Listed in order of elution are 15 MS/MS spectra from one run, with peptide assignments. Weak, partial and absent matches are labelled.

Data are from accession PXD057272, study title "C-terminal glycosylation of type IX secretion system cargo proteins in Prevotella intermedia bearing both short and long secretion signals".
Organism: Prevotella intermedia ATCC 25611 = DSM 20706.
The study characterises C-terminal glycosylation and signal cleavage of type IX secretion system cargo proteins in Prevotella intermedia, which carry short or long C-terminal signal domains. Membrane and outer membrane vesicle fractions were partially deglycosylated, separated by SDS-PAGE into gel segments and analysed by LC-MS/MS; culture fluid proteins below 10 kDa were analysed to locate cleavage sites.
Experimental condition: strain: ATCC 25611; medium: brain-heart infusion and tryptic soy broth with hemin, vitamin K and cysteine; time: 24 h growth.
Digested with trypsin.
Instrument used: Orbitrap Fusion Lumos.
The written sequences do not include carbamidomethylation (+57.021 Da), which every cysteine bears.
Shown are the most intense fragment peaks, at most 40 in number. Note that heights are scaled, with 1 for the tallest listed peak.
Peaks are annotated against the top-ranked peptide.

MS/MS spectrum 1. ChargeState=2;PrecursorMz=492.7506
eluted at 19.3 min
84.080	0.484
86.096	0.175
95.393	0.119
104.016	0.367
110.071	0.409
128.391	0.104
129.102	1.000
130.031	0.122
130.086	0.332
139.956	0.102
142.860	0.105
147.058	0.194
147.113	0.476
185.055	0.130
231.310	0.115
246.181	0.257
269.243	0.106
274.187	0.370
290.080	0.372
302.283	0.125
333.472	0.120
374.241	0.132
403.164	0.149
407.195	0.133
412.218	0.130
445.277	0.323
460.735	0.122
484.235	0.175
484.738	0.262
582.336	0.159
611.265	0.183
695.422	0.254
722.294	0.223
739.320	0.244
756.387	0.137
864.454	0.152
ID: unassigned

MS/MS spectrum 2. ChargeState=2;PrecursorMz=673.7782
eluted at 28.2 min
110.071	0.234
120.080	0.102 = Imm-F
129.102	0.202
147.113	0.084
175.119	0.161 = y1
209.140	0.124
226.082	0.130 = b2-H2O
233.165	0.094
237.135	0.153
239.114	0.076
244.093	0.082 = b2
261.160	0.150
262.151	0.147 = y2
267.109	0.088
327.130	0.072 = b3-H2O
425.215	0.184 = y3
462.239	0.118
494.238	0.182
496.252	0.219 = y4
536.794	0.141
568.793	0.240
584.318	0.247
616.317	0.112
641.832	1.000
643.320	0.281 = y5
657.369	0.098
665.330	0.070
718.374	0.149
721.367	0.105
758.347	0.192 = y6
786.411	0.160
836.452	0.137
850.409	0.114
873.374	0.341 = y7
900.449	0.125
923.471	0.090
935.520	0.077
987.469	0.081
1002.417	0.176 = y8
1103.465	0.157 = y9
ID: ENTEDDFAYSR
Confidence in the match: 99%
Mass error: -0.3 ppm

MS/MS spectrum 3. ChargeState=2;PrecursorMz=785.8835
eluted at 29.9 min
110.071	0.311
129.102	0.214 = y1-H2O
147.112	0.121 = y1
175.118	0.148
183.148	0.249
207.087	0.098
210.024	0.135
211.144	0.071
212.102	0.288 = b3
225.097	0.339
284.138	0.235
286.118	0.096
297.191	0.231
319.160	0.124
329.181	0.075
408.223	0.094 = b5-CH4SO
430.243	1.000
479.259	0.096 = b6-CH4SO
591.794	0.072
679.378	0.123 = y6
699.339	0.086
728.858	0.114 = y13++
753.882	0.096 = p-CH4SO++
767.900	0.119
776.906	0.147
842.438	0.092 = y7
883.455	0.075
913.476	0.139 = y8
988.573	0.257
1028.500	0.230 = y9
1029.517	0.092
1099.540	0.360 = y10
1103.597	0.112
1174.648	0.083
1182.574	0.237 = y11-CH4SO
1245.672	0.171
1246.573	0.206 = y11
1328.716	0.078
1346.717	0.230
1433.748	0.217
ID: GGPIM(ox)ADAYAM(diox)LGKK
Confidence in the match: 85%
Mass error: -0.4 ppm

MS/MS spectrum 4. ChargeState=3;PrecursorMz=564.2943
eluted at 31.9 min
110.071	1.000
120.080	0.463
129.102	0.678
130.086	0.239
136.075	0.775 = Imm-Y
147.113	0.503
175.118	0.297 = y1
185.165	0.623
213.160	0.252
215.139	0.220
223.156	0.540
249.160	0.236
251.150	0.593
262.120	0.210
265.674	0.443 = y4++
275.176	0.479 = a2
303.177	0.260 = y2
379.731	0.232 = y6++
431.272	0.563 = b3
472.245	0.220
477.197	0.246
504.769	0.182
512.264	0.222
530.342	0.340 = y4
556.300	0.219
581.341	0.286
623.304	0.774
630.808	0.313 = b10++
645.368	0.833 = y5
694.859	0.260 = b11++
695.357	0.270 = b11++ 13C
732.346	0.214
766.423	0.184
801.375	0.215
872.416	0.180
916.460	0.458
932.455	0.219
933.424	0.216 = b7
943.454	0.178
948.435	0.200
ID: (+26)-YLKDEEEIDVKQR
Confidence in the match: 80%

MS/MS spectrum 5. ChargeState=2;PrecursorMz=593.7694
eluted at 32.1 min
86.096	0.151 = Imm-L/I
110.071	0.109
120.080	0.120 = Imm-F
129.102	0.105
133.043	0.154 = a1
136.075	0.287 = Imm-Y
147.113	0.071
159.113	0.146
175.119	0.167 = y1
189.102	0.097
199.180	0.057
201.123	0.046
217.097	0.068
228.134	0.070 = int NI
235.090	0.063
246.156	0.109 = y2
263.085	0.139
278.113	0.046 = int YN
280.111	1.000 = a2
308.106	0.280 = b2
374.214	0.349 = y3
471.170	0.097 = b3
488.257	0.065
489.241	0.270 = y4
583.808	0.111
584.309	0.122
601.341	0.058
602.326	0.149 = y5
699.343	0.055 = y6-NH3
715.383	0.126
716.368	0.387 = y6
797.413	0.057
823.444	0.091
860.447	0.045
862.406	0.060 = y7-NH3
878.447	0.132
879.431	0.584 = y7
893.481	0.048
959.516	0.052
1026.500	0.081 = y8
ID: CFYNIN(deam)QAR
Confidence in the match: 95%
Mass error: +0.5 ppm; Taxon: Prevotella intermedia

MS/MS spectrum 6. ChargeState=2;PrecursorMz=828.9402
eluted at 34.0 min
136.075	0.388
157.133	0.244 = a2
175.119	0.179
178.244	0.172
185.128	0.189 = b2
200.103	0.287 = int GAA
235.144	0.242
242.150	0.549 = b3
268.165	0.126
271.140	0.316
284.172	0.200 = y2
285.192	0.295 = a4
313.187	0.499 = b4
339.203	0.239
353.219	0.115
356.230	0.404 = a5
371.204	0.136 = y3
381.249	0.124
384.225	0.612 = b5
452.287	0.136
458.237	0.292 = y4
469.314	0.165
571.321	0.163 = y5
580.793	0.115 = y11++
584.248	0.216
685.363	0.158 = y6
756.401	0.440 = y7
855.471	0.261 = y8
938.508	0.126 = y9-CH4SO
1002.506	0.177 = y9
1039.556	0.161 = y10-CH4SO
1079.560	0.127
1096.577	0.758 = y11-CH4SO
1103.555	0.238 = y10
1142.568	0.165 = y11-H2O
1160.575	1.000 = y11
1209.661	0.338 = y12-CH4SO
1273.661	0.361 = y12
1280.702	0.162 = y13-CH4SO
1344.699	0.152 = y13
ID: ALGAALGTM(ox)VANLSSHK
Confidence in the match: 99%
Mass error: -0.4 ppm

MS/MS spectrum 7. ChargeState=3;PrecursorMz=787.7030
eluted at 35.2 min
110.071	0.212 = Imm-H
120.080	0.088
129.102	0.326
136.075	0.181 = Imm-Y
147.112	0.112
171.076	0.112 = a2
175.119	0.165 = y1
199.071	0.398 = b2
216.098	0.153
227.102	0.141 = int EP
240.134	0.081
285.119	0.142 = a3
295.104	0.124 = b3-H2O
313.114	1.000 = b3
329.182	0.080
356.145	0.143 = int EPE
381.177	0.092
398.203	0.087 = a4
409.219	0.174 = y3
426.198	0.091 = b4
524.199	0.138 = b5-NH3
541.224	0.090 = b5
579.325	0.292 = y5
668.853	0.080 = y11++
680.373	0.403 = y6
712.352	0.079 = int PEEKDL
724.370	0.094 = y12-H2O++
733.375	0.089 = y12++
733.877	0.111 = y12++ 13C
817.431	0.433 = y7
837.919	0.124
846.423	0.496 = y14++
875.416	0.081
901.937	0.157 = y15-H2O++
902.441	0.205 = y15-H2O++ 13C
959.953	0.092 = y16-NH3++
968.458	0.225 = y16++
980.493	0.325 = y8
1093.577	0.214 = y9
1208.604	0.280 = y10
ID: (+26)-DGNIDEPEEKDLYHTGIYAR
Confidence in the match: 90%
Mass error: -2.1 ppm; Taxon: Prevotella intermedia

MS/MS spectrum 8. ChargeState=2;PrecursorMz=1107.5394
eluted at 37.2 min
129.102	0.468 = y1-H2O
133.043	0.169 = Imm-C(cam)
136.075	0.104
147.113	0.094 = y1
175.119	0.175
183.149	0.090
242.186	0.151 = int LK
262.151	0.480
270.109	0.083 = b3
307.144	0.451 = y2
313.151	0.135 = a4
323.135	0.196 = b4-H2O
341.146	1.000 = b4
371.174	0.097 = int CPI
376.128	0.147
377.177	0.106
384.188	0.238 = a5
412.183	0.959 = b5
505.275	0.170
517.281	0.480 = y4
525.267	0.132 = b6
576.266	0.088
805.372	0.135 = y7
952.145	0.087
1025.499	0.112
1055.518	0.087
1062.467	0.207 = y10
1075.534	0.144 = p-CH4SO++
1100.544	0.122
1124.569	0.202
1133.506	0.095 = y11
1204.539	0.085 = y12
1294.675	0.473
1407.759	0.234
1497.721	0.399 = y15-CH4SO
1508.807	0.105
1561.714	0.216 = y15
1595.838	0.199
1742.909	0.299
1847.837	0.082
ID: (pyro)-EASAALKPM(ox)IAAGAEAGCPICK
Confidence in the match: 75%

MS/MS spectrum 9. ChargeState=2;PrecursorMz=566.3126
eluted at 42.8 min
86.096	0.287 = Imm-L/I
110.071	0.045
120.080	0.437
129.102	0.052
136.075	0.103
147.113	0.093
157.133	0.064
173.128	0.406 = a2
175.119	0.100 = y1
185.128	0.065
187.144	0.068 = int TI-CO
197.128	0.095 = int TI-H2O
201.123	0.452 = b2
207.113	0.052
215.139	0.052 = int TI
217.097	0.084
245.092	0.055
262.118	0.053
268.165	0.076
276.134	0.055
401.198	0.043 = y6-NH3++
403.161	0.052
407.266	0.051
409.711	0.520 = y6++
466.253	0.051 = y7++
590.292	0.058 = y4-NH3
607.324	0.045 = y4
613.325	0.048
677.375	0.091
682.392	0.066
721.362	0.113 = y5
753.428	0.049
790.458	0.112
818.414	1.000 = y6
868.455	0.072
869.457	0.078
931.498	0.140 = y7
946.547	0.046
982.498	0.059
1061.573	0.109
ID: SLLPNW(diox)TIR
Confidence in the match: 85%
Mass error: +2.0 ppm

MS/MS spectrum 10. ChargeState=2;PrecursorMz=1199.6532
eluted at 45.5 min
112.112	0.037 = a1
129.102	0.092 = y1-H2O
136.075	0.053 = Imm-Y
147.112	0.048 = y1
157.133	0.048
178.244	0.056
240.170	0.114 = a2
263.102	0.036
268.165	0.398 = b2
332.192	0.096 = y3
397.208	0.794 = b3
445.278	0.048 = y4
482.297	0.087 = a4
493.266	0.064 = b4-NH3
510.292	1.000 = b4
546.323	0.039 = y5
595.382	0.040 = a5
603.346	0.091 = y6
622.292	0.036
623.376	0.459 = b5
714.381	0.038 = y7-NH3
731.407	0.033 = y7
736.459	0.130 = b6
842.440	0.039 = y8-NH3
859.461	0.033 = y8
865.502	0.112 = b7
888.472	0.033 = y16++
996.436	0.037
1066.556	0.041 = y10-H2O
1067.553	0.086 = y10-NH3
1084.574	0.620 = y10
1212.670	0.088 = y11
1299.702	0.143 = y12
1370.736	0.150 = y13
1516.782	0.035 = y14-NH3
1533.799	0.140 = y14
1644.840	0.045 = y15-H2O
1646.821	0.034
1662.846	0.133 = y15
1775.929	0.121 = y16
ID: (+26)-IQELILEYASKPQQQGTLGQK
Confidence in the match: 90%
Mass error: +0.6 ppm

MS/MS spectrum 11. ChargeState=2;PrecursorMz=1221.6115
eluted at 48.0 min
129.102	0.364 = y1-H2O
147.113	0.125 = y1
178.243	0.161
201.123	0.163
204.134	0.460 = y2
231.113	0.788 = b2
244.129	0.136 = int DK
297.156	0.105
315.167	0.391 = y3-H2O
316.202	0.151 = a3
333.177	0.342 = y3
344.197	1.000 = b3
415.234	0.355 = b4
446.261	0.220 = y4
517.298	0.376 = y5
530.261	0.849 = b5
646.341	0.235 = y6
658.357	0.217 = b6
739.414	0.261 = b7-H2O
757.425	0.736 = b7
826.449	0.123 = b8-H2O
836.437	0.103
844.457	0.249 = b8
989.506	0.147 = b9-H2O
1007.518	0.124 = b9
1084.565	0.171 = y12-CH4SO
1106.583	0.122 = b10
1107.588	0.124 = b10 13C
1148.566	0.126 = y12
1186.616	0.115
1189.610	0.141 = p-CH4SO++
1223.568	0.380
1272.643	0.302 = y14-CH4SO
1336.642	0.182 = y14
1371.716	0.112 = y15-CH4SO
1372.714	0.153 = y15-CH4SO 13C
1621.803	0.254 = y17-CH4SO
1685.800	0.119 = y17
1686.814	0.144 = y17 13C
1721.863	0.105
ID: (+26)-FGLADKVSYVSTGGGAM(ox)LEAIEGK
Confidence in the match: 90%
Mass error: -2.6 ppm; Taxon: Prevotella intermedia

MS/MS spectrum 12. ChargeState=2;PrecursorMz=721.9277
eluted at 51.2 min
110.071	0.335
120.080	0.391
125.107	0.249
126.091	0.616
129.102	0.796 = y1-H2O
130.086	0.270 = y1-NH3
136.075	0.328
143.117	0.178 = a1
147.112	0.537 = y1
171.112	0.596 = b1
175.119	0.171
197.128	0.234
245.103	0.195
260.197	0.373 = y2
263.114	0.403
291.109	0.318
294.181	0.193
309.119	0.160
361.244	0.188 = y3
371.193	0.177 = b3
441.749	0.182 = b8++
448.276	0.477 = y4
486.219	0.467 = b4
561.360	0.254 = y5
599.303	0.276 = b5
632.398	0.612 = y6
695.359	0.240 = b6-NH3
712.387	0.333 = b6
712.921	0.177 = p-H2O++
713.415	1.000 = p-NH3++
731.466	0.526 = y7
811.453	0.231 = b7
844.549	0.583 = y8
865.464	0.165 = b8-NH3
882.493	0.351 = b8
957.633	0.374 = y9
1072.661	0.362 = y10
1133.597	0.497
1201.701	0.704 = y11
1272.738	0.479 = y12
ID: (ac)-KAEDILVALSTLK
Confidence in the match: 90%
Mass error: +1.1 ppm; Taxon: Prevotella intermedia

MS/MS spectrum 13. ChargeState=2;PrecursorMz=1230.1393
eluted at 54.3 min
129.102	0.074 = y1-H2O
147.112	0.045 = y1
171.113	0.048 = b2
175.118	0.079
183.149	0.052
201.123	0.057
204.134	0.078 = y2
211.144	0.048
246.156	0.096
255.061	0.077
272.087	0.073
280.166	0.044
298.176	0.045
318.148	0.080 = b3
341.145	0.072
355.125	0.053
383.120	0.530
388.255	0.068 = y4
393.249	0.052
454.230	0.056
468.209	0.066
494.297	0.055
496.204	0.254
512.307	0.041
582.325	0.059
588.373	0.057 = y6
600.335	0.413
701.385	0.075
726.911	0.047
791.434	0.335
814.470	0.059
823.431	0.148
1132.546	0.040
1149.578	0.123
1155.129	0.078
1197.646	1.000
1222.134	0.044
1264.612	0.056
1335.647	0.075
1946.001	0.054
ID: VAM(ox)VGDGIN(deam)DTQALALADVSIAIGK
Confidence in the match: 60%
Other candidates: VAM(ox)VGDGINDTQ(deam)ALALADVSIAIGK (prob. 15%)

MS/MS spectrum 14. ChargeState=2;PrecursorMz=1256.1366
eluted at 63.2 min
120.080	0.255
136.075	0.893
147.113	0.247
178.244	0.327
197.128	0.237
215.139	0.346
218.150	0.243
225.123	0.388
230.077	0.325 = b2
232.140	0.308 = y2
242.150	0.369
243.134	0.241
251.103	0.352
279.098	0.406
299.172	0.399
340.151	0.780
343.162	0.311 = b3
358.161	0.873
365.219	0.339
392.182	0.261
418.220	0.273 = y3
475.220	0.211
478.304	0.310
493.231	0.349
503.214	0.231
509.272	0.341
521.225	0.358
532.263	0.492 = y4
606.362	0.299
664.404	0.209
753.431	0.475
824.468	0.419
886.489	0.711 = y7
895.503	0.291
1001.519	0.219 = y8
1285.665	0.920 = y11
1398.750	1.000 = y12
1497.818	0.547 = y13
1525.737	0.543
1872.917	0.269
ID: NDLNDGGTNLVLGNLDQLINWGR
Confidence in the match: 90%
Mass error: +2.9 ppm; Taxon: Prevotella intermedia

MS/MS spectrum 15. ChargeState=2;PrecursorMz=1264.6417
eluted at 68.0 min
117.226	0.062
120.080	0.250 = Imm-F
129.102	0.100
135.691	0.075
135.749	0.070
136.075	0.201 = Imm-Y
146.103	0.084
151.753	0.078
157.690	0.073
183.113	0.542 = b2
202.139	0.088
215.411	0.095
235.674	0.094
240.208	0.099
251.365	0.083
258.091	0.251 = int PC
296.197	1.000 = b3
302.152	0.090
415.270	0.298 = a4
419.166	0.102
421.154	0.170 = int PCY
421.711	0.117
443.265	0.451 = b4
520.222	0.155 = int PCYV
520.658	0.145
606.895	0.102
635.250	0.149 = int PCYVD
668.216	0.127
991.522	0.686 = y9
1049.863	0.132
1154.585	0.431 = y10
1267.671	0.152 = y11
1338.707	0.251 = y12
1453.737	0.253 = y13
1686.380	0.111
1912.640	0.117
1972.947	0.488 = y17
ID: (+26)-VGLFIPCYVDALYPEVGVATYR
Confidence in the match: 40%